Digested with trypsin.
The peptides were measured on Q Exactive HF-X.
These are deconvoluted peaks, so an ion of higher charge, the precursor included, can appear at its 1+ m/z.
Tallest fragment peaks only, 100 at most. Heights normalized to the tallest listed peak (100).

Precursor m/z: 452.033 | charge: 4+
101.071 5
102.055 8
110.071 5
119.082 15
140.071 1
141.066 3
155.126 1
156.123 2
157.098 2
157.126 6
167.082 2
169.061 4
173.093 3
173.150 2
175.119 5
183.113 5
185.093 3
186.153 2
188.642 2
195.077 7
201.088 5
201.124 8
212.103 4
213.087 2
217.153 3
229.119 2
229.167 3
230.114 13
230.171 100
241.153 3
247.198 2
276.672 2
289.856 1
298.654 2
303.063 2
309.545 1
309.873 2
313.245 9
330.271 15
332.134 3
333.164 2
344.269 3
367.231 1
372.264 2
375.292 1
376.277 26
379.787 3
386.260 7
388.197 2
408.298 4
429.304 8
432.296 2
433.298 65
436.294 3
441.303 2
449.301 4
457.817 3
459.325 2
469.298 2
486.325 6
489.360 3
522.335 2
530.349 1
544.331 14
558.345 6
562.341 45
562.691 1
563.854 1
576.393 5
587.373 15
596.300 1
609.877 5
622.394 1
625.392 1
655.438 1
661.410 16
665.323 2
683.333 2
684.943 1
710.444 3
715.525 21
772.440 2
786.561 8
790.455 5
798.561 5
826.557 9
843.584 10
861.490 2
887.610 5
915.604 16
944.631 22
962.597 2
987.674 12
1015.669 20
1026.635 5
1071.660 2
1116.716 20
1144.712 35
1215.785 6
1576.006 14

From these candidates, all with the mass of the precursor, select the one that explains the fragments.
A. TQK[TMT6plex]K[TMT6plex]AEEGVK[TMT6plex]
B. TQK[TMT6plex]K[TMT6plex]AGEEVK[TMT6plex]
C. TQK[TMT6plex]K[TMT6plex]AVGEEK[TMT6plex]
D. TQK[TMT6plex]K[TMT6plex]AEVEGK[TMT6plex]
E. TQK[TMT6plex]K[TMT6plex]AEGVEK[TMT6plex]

Selected: D, TQK[TMT6plex]K[TMT6plex]AEVEGK[TMT6plex]. Number of matched b and y ions: 12 for A, 10 for B, 10 for C, 16 for D and 12 for E.

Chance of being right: 0.99
Annotation: [(101.071, "Q immonium"), (102.055, "E immonium"), (173.093, "internal AE-CO"), (188.642, "y(1)++"), (201.088, "internal AE"), (201.124, "internal EV-CO"), (212.103, "b(2)-H2O"), (213.087, "b(2)-NH3"), (217.153, "y(2)++"), (229.119, "internal EV"), (230.114, "b(2)"), (230.171, "cleaved tag"), (376.277, "y(1)"), (429.304, "internal K[TMT6plex]A"), (433.298, "y(2)"), (486.325, "internal QK[TMT6plex]"), (544.331, "y(3)-H2O"), (558.345, "internal K[TMT6plex]AE"), (562.341, "y(3)"), (563.854, "b(6)-H2O++"), (587.373, "b(3)"), (609.877, "y(7)++"), (622.394, "b(7)++"), (661.410, "y(4)"), (715.525, "internal K[TMT6plex]K[TMT6plex]"), (772.440, "y(5)-H2O"), (786.561, "internal K[TMT6plex]K[TMT6plex]A"), (790.455, "y(5)"), (843.584, "internal QK[TMT6plex]K[TMT6plex]"), (861.490, "y(6)"), (915.604, "internal K[TMT6plex]K[TMT6plex]AE"), (944.631, "b(4)"), (987.674, "a(5)"), (1015.669, "b(5)"), (1116.716, "a(6)"), (1144.712, "b(6)"), (1576.006, "y(8)")]